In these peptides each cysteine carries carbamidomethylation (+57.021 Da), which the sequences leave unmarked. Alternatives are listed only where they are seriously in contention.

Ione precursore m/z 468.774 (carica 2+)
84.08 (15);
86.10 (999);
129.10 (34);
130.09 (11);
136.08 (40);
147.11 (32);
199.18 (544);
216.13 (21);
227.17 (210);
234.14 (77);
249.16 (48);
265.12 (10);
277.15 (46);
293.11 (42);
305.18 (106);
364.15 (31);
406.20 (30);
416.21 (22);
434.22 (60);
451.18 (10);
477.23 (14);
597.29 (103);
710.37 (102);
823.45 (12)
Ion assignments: imm(K-NH3) at 84.08; imm(L/I) at 86.10; y1-H2O at 129.10; y1-NH3 at 130.09; imm(Y) at 136.08; y1 at 147.11; a2 at 199.18; y2-H2O at 216.13; b2 at 227.17; y2 at 234.14; IY-CO internal at 249.16; IY internal at 277.15; y4-H2O at 416.21; y4 at 434.22; YIAQ[Deamidated] internal at 477.23; y6 at 710.37; y7 at 823.45
Match: LIYIAQ[Deamidated]SK (very likely)
Modified residues: deamidation on Q6
Calculated monoisotopic mass: 935.5328 Da
Backbone bonds with an ion: 5 of 7
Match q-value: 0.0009
Protein's organism: Mus musculus
Residues the ladder does not order: Y3-I4, A5-Q6

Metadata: Derived from Mus musculus. The digestion used trypsin. Measured on Q Exactive.